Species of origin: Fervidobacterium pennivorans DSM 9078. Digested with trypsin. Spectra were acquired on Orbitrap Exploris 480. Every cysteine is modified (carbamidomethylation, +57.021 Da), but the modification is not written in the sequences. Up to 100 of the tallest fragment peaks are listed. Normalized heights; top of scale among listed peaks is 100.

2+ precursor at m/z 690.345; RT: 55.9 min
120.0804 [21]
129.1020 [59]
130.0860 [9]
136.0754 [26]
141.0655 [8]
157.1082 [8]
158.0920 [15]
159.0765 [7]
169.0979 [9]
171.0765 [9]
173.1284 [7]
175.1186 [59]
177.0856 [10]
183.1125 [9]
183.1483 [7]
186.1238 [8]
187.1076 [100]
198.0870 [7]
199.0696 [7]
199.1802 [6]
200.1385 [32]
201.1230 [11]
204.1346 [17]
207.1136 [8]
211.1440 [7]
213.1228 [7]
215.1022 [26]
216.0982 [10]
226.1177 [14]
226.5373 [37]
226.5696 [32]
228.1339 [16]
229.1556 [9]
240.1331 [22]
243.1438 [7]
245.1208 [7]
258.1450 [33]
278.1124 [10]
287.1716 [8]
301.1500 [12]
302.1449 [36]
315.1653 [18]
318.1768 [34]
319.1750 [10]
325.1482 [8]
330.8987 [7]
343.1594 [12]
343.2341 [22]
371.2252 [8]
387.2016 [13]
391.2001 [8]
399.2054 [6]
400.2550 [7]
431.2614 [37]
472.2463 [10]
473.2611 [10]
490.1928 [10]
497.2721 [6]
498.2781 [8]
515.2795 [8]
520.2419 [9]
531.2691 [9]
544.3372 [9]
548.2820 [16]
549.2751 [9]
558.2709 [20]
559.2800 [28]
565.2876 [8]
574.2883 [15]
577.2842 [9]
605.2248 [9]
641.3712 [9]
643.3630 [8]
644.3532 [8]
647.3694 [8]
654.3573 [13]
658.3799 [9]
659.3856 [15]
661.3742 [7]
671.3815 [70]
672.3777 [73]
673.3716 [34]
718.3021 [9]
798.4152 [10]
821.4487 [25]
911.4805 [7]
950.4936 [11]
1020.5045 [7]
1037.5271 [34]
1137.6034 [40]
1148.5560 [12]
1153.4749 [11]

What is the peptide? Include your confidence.
* DVQSEYNIINGK (99%)

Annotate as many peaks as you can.
129.10 (y1-H2O), 130.09 (y1-NH3), 136.08 (immonium Y), 186.12 (y2-H2O), 187.11 (a2), 204.13 (y2), 215.10 (b2), 301.15 (y3-NH3), 315.17 (a3), 318.18 (y3), 325.15 (b3-H2O), 343.16 (b3), 391.20 (int(YNI)), 431.26 (y4), 520.24 (int(EYNI)), 544.34 (y5), 574.29 (y10-H2O++), 658.38 (y6), 821.45 (y7), 950.49 (y8), 1020.50 (y9-NH3), 1037.53 (y9), 1148.56 (y10-NH3)

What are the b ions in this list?
b2 and b3.